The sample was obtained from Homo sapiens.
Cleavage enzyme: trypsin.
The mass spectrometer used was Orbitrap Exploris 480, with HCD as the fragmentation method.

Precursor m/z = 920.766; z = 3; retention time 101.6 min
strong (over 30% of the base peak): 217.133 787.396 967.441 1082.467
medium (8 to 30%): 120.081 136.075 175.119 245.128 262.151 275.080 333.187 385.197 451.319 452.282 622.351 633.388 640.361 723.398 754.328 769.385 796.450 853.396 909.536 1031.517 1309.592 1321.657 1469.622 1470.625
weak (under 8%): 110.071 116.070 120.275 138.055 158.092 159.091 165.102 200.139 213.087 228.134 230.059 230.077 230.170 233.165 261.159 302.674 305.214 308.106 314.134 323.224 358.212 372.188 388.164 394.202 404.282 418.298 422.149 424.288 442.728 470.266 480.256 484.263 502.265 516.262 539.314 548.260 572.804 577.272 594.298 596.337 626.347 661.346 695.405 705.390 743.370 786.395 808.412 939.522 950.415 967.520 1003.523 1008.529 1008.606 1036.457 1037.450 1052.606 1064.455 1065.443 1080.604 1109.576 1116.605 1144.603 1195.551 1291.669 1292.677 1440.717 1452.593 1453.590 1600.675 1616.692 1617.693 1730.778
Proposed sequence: [+304.2071]-FSTM[+15.9949]PFLFC[+57.0215]NIN[+0.9840]NVC[+57.0215]NFASR 99%
PTMs: a TMTpro tag on the N-terminus, oxidation on M4, carbamidomethylation on C9, deamidation on N12 and carbamidomethylation on C15; Formula: C116[13C]7H183N29[15N]2O35S3; Calculated mass: 2759.2831 Da; Intensity explained: 71%; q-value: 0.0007; Protein: Collagen alpha-1(IV) chain (COL4A1, P02462); Species: Homo sapiens; Precursor neutral mass: 2759.276 Da; Order taken from the database: P5-F6
Annotation: 175.119: y1; 262.151: y2; 333.187: y3; 480.256: y4; 594.298: y5; 754.328: y6; 853.396: y7; 967.441: y8; 1082.467: y9; 1195.551: y10; 1309.592: y11; 1469.622: y12; 1616.692: y13; 452.282: b1; 539.314: b2; 640.361: b3; 787.396: b4; 1031.517: b6; 1144.603: b7; 1291.669: b8; 158.092: y1-17; 577.272: y5-17; 950.415: y8-17; 1064.455: y9-18; 1065.443: y9-17; 1452.593: y12-17; 622.351: b3-18; 723.398: b4-64; 769.385: b4-18; 967.520: b6-64; 1080.604: b7-64; 424.288: a1; 1003.523: a6; 1116.605: a7; 200.139: int. NI-28; 217.133: int. PF-28; 228.134: int. NI; 230.077: int. N[+0.9840]N; 233.165: int. FL-28; 245.128: int. PF; 261.159: int. FL; 275.080: int. C[+57.0215]N; 308.106: int. FC[+57.0215]; 358.212: int. PFL; 388.164: int. C[+57.0215]NI; 422.149: int. FC[+57.0215]N; 120.081: immonium F; 305.214: tag ion; 1292.677: b8 isotope; 1453.590: y12-17 isotope; 1470.625: y12 isotope; 1617.693: y13 isotope